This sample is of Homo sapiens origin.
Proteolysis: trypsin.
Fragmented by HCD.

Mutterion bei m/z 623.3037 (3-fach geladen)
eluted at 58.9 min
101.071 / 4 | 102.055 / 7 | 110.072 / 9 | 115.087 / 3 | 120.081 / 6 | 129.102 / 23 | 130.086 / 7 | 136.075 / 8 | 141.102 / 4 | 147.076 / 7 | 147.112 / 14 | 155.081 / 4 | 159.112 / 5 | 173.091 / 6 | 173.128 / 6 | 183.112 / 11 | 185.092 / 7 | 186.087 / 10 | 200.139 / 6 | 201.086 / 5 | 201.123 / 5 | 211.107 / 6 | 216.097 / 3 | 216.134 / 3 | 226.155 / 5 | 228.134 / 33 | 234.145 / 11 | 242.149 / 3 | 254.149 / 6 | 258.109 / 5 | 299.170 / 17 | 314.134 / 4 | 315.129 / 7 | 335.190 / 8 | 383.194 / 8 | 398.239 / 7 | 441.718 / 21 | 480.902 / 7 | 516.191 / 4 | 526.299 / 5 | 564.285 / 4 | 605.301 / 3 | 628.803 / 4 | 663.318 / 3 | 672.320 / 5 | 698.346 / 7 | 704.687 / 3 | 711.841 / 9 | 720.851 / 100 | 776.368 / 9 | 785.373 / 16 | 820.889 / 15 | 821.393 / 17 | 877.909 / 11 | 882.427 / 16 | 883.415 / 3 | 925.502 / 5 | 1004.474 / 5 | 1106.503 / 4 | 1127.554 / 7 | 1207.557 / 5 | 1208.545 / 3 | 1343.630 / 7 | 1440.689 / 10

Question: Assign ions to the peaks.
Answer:
* 147.112 = y1
* 234.145 = y2
* 335.190 = y3
* 925.502 = y8
* 1127.554 = y10
* 564.285 = y10²⁺
* 628.803 = y11²⁺
* 1343.630 = y12
* 672.320 = y12²⁺
* 1440.689 = y13
* 720.851 = y13²⁺
* 785.373 = y14²⁺
* 820.889 = y15²⁺
* 877.909 = y16²⁺
* 228.134 = b2
* 299.170 = b3
* 129.102 = y1-H2O
* 130.086 = y1-NH3
* 216.134 = y2-H2O
* 663.318 = y12-H2O²⁺
* 711.841 = y13-H2O²⁺
* 776.368 = y14-H2O²⁺
* 211.107 = b2-NH3
* 200.139 = a2
* 155.081 = int(TA-H2O)
* 173.091 = int(TA)
* 173.128 = int(VT-CO)
* 183.112 = int(VT-H2O)
* 185.092 = int(PS)
* 186.087 = int(NA)
* 201.086 = int(AE)
* 201.123 = int(VT)
* 314.134 = int(EPS)
* 315.129 = int(NAE)
* 516.191 = int(PSESD)
* 102.055 = imm E
* 136.075 = imm Y
* 821.393 = y15²⁺+i

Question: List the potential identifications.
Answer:
1. INAEPSESDTARYVTSK (99%)

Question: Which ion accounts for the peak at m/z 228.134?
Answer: The peak at m/z 228.134 is b2: the first 2 residues (IN), charge 1+.

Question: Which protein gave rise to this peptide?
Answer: Cytosolic carboxypeptidase 1 (AGTPBP1, Q9UPW5), residues 28 to 44.

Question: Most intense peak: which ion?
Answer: The peak at m/z 720.851 is assigned to y13²⁺, which represents the last 13 residues (PSESDTARYVTSK), charge 2+.

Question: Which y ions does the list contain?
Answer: y1, y2, y3, y8, y10, y11, y12, y13, y14, y15 and y16.